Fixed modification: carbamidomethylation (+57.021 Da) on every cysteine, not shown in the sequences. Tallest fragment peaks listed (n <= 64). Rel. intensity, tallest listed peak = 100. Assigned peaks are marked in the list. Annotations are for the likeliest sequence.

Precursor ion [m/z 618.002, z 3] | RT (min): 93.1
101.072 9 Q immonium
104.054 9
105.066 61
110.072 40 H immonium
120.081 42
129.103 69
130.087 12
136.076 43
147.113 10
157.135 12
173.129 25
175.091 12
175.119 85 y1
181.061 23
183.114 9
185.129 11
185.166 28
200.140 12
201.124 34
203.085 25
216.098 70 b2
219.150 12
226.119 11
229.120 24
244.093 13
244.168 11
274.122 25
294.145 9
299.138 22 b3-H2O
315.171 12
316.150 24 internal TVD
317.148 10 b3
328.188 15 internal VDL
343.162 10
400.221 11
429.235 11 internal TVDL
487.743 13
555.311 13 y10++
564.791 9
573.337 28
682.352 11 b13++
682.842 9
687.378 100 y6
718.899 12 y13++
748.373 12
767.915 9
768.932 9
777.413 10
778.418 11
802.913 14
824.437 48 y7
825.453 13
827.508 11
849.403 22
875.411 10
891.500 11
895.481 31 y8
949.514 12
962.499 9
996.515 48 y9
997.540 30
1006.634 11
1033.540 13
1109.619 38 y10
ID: SQTVDLVLTAHPTQSVR
Estimated confidence: 0.99
Other candidates: none in contention
Modifications: none
Formula: C79H134N24O27
Calculated monoisotopic mass: 1850.9850 Da
Bond coverage: 10 of 16
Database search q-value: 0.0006
Residues the ladder does not order: S1-Q2, D5-V7, P12-T13, Q14-V16

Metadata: Proteins were cut into peptides with trypsin. The peptides were measured on Q Exactive.